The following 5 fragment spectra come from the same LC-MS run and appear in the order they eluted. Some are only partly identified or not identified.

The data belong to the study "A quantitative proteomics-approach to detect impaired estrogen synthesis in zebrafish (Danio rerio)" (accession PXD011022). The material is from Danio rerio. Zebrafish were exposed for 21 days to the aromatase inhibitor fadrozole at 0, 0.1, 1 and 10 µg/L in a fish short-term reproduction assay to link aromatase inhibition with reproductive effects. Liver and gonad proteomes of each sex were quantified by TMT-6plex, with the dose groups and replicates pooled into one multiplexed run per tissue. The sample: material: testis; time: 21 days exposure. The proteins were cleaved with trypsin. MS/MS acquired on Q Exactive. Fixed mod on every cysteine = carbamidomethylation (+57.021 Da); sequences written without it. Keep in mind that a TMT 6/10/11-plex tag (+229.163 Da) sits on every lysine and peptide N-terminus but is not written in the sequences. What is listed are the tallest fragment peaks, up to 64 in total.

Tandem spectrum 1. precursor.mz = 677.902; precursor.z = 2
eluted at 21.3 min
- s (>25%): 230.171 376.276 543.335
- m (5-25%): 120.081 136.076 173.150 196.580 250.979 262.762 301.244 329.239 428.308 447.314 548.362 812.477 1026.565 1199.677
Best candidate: VVDYTTAK
ID confidence: 99%
Not ruled out: none
Modified residues: only the fixed ones
Molecular formula: C56[13C]8H105N11[15N]2O18
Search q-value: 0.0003
Assigned peaks: {"imm. Y": 136.08, "tag ion": 230.17, "a1+": 301.24, "b1+": 329.24, "y1+": 376.28, "b2+": 428.31, "y2+": 447.31, "b3+": 543.34, "y3+": 548.36, "y5+": 812.48, "y7+": 1026.57}

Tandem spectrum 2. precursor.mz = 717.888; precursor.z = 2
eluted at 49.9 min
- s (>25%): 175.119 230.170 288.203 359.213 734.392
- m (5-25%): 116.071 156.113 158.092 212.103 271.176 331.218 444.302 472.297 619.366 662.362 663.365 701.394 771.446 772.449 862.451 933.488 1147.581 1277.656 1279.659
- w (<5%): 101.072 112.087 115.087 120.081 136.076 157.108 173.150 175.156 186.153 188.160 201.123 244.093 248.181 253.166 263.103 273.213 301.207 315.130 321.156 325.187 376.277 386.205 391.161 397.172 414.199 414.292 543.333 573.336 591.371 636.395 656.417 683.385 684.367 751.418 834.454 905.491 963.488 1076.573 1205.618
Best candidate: EIFDQAVDIR
ID confidence: 99%
Not ruled out: none
Modified residues: only the fixed ones
Molecular formula: C61[13C]4H104N15[15N]O20
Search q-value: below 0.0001
Assigned peaks: {"imm. Q": 101.07, "imm. R-NH3": 112.09, "imm. F": 120.08, "y1-H2O+": 157.11, "y1-NH3+": 158.09, "y1+": 175.12, "tag ion": 230.17, "internal-DQ": 244.09, "internal-FD": 263.10, "y2-NH3+": 271.18, "y2+": 288.20, "internal-DQA": 315.13, "a1+": 331.22, "b1+": 359.21, "y3-NH3+": 386.21, "internal-FDQ": 391.16, "internal-DQAV": 414.20, "a2+": 444.30, "b2+": 472.30, "y5+": 573.34, "a3+": 591.37, "b3+": 619.37, "y6-H2O+": 683.39, "y6-NH3+": 684.37, "y6+": 701.39, "b4+": 734.39, "a5+": 834.45, "b5+": 862.45, "a6+": 905.49, "b6+": 933.49, "y8+": 963.49, "y9+": 1076.57, "b8+": 1147.58}
Probable second peptide in the scan: ALELDPNLYR (2+), giving b2+ 414.29, b3+ 543.33, b4+ 656.42, y5+ 662.36, b5+ 771.45

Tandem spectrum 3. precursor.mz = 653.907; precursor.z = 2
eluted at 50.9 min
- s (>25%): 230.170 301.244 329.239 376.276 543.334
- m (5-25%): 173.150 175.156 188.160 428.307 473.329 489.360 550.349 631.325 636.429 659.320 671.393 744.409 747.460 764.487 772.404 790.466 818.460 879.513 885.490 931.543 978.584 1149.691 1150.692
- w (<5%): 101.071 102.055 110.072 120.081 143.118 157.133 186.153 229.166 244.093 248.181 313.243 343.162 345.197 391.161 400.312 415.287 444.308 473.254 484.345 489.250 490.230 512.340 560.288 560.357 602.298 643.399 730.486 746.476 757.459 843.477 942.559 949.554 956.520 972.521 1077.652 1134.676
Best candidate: VVDQFLK
ID confidence: 99%
Not ruled out: none
Modified residues: only the fixed ones
Molecular formula: C56[13C]8H105N11[15N]2O15
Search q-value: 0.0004
Assigned peaks: {"imm. Q": 101.07, "imm. F": 120.08, "tag ion": 230.17, "internal-DQ": 244.09, "a1+": 301.24, "b1+": 329.24, "internal-VDQ": 343.16, "y1+": 376.28, "internal-DQF": 391.16, "a2+": 400.31, "b2+": 428.31, "y2+": 489.36, "internal-VDQF": 490.23, "b3+": 543.33, "y3+": 636.43, "a4+": 643.40, "b4+": 671.39, "y4-H2O+": 746.48, "y4-NH3+": 747.46, "y4+": 764.49, "a5+": 790.47, "b5+": 818.46, "y5+": 879.51, "b6+": 931.54, "y6+": 978.58}

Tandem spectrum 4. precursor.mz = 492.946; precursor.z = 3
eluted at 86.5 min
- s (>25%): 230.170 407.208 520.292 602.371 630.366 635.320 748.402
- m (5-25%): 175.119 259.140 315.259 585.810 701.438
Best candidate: LTGEVLDIMTR
ID confidence: 99%
Not ruled out: none
Modified residues: only the fixed ones
Molecular formula: C61[13C]4H114N15[15N]O20S
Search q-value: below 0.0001
Assigned peaks: {"y1+": 175.12, "tag ion": 230.17, "y2-NH3+": 259.14, "a1+": 315.26, "y3+": 407.21, "y4+": 520.29, "a4+": 602.37, "b4+": 630.37, "y5+": 635.32, "y6+": 748.40}

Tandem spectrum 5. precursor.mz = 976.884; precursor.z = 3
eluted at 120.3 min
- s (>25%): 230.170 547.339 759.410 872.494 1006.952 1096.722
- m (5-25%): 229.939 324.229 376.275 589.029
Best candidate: TELDALMTDETIGNVPILILGNK
ID confidence: 60%
Not ruled out: other (prob. 40%)
Assigned peaks: {"tag ion": 230.17, "internal-PIL": 324.23, "y1+": 376.28, "y3+": 547.34, "b5+": 759.41, "b6+": 872.49, "y8+": 1096.72}